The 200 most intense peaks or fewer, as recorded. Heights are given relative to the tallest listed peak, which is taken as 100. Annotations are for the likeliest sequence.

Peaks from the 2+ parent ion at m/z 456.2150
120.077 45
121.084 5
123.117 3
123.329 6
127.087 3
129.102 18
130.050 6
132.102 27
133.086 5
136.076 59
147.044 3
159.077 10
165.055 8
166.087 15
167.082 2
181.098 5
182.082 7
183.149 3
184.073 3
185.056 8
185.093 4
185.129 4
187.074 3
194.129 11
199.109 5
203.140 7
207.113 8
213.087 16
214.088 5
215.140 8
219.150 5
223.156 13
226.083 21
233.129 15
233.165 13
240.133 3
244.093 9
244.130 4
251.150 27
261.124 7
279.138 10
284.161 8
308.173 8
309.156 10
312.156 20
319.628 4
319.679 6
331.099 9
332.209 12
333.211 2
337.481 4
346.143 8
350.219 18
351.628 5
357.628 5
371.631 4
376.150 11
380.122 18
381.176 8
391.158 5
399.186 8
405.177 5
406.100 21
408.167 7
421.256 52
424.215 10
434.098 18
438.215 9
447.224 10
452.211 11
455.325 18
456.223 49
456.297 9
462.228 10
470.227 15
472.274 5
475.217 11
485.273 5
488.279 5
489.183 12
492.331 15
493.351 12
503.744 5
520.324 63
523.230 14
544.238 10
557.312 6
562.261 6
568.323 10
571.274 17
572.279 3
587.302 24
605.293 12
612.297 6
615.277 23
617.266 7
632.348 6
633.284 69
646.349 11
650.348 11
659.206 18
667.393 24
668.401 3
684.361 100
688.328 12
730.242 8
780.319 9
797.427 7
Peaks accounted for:
132.102	y1 +I
279.138	y2 +M[+15.9949]
261.124	b2 +YP
376.150	b3 +D
475.217	b4 +V
633.284	b6 +SA
780.319	b7 +M[+15.9949]
215.140	y2-CH4SO
472.274	y5-CH4SO
587.302	y6-CH4SO
684.361	y7-CH4SO
544.238	b5-H2O
615.277	b6-H2O
233.129	a2
447.224	a4
605.293	a6
424.215	precursor-CH4SO++
136.076	imm Y
Likeliest peptide: YPDVSAM[+15.9949]I (0.99)
Matched intensity: 30% | Backbone bonds with an ion: 5 of 7 | Species: Homo sapiens | Residues whose order the peaks leave open: Y1-P2, S5-A6

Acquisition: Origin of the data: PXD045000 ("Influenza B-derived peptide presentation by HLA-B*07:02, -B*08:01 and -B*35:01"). This sample is of Homo sapiens origin. Sample conditions: strain: C1R.B*35:01; material: B-lymphoblastoid cells; genotype: transfected with HLA-B*35:01; treatment: uninfected; extract: HLA class I peptides immunopurified with W6/32 antibody; fraction: pool 3. Protease: none. Instrument = Q Exactive.